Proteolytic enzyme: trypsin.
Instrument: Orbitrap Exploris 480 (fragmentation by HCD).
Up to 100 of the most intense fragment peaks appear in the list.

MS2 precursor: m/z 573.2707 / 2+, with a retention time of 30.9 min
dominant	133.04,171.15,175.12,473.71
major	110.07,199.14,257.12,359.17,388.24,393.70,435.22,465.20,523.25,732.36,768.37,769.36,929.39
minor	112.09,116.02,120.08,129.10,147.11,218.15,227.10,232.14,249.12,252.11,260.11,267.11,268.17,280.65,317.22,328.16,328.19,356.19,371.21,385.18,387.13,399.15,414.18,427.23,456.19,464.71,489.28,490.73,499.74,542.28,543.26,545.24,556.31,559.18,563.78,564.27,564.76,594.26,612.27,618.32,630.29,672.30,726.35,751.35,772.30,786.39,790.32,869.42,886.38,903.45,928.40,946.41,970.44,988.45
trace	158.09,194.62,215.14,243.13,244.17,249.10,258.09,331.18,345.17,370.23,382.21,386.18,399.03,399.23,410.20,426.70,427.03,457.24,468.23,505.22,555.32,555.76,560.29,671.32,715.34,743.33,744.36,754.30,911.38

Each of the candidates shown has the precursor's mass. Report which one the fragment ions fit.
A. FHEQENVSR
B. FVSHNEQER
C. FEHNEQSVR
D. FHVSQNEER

Option: C; peptide: FEHNEQSVR. Matched b and y ions by option: 4 for A, 2 for B, 8 for C and 2 for D.

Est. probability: 99%
Fragment matches:
175.12  y1
489.28  y4
618.32  y5
732.36  y6
869.42  y7
435.22  y7^2+
499.74  y8^2+
414.18  b3
158.09  y1-NH3
715.34  y6-NH3
426.70  y7-NH3^2+
490.73  y8-H2O^2+
249.12  a2
386.18  a3
564.76  p-NH3^2+
110.07  immonium H
112.09  immonium R-NH3
120.08  immonium F